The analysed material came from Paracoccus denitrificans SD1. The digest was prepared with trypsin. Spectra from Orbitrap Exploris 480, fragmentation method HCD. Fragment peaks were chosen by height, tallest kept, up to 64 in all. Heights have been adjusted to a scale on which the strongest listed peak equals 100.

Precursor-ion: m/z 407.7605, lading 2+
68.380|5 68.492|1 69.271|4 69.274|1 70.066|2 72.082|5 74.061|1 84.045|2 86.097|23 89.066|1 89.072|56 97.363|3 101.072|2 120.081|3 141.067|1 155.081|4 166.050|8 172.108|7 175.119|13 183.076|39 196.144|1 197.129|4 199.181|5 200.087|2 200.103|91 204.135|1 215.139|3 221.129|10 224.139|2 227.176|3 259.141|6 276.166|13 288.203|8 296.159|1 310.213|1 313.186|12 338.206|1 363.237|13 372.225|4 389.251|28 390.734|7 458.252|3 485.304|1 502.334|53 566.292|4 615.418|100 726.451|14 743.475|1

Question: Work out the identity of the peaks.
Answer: y1 (175.12) | y2 (276.17) | y3 (389.25) | y4 (502.33) | y5 (615.42) | y6 (743.48) | b2 (200.10) | b3 (313.19) | y2-NH3 (259.14) | y3-NH3 (372.23) | y4-NH3 (485.30) | y6-NH3 (726.45) | y6-H2O²⁺ (363.24) | b2-NH3 (183.08) | b3-NH3 (296.16) | a2 (172.11) | internal LT-H2O (197.13) | internal LL-CO (199.18) | internal LT (215.14) | internal LL (227.18) | T immonium (74.06) | Q-NH3 immonium (84.05) | L/I immonium (86.10) | Q immonium (101.07)

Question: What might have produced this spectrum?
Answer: AQLLLTR
Match probability: 0.99

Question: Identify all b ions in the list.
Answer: b2 and b3.